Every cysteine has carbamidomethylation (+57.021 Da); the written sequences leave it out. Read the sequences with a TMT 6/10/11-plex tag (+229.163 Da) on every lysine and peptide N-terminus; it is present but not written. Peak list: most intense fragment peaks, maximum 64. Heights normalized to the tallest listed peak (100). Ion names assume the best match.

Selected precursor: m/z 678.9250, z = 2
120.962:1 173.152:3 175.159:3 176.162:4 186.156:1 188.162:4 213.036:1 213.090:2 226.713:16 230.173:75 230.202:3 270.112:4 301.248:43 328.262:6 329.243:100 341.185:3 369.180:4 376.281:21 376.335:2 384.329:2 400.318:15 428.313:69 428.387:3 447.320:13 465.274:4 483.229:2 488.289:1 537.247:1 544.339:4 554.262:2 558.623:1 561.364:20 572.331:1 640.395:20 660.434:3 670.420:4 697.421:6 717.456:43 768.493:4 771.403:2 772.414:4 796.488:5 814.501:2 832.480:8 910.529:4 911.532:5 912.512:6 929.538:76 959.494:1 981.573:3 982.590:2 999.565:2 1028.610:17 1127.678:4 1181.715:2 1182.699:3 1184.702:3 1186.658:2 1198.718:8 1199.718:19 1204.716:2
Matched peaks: 376.281 = y1 +K, 447.320 = y2 +A, 561.364 = y3 +N, 660.434 = y4 +V, 717.456 = y5 +G, 832.480 = y6 +D, 929.538 = y7 +P, 465.274 = y7^2, 1028.610 = y8 +V, 329.243 = b1 +V, 428.313 = b2 +V, 640.395 = b4 +PD, 697.421 = b5 +G, 796.488 = b6 +V, 910.529 = b7 +N, 981.573 = b8 +A, 544.339 = y3-17, 911.532 = y7-18, 912.512 = y7-17, 301.248 = a1, 400.318 = a2, 768.493 = a6, 213.090 = int PD, 270.112 = int PDG, 369.180 = int VPDG, 483.229 = int PDGVN, 554.262 = int PDGVNA, 230.173 = whole tag, 982.590 = b8+i
Candidates: {"VVPDGVNAK": "99%"}
PTMs: only the fixed ones | Calculated mass: 1355.8178 Da | Precursor mass error: +13.0 ppm | Bonds covered: 8 of 8 | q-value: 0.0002 | Order not shown by the fragments: none

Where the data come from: The sample is from Arabidopsis thaliana. Recorded for this sample: material: whole seedlings. Protein cleavage by trypsin. The instrument was Q Exactive, and the fragmentation method was HCD.